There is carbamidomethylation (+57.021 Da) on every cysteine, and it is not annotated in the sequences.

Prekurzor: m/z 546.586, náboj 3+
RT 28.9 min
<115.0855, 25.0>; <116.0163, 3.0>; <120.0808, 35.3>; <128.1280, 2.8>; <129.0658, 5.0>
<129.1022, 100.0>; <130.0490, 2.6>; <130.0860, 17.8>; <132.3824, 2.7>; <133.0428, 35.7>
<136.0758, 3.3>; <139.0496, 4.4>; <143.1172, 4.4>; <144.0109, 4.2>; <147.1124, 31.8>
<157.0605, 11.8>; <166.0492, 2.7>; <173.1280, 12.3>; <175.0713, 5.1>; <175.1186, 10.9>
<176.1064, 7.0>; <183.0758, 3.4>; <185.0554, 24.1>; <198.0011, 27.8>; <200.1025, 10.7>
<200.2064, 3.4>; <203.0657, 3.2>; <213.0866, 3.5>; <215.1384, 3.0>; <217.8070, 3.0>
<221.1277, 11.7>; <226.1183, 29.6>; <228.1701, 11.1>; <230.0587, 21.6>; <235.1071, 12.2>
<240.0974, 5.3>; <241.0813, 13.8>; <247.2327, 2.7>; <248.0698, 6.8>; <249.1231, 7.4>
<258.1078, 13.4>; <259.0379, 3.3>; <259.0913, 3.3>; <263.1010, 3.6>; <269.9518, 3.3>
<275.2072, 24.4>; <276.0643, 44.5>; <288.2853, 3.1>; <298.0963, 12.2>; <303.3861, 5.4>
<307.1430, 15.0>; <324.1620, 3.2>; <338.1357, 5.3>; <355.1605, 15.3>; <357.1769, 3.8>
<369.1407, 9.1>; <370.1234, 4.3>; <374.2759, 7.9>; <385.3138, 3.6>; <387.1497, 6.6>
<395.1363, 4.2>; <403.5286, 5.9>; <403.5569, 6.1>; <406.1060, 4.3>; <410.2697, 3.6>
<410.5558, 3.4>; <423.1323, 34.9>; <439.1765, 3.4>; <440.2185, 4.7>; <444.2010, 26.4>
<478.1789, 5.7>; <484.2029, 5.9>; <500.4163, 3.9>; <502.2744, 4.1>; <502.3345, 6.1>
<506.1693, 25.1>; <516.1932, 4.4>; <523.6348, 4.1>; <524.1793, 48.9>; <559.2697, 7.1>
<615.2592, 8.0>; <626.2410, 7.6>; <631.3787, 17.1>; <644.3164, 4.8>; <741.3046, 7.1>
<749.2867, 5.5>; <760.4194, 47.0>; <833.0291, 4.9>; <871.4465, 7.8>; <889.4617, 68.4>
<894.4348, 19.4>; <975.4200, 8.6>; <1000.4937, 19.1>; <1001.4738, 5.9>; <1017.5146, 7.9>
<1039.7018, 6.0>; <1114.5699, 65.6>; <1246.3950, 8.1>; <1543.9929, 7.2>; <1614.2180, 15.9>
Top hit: CDFTPQEEEQVKK, very high
Chemical formula: C69H108N18O26S
Calculated mass: 1636.7403 Da
Explained intensity: 65%
Backbone bonds with an ion: 11 of 12
Source protein: S-phase kinase-associated protein 1 (G4VGF4)
Residues: 143-155
Taxon: Schistosoma mansoni
Order not fixed by the main ion series: C1-D2
Marked peaks:
120.08 → immonium F
129.10 → y1-18
130.09 → y1-17
133.04 → a1
147.11 → y1
221.13 → int FT-28
226.12 → int PQ
228.17 → int VK
235.11 → int DF-28
240.10 → int QE-18
241.08 → int EE-18
248.07 → a2
249.12 → int FT
258.11 → int QE
259.09 → int EE
263.10 → int DF
275.21 → y2
276.06 → b2
355.16 → int PQE
357.18 → int EQV
369.14 → int QEE-18
374.28 → y3
387.15 → int QEE
395.14 → a3
423.13 → b3
484.20 → int PQEE
502.33 → y4
506.17 → b4-18
516.19 → int QEEE
524.18 → b4
631.38 → y5
741.30 → int PQEEEQ
749.29 → b6
760.42 → y6
871.45 → y7-18
889.46 → y7
1000.49 → y8-17
1017.51 → y8
1114.57 → y9

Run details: The sample material stems from Schistosoma mansoni. Recorded for this sample: material: esophageal fragment of adult worm; time: adult, 45 days after mouse infection. Digest: trypsin. What were the spectra measured on? Q Exactive HF.